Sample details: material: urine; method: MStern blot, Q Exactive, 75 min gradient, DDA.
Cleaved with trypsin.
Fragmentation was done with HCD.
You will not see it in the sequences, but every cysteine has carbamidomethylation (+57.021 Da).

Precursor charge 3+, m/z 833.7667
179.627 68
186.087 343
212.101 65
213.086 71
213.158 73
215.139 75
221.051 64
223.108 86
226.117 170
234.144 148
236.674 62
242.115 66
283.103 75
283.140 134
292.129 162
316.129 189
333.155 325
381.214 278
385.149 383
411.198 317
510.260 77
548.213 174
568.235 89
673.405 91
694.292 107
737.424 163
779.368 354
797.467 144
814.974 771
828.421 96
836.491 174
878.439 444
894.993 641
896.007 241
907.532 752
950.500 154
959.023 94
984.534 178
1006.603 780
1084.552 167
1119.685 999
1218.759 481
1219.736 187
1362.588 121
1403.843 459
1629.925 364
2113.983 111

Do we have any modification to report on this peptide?
No, none to report.

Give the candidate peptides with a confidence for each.
QGFSYQCPQGQVIVAVRSIFSK, firm

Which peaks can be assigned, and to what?
ion	m/z
b2	186.087
VI internal	213.158
PQ internal	226.117
y2	234.144
PQG internal	283.140
YQ internal	292.129
b3-17	316.129
b3	333.155
y3	381.214
PQGQ internal	411.198
b6-17	694.292
y6	737.424
y15(2+)	814.974
y7	836.491
y16(2+)	894.993
y8	907.532
y17-17(2+)	950.500
y17(2+)	959.023
y9	1006.603
y10	1119.685
y11	1218.759
b12-18	1362.588
y13	1403.843

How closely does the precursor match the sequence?
Calculated m/z 833.7653 implies an error of +1.7 ppm.

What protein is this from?
Dermatopontin (DPT, Q07507), residues 44 to 65.

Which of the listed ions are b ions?
b2 and b3.

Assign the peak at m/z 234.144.
The annotation at m/z 234.144 is y2, which stands for the last 2 residues (SK), charge 1+.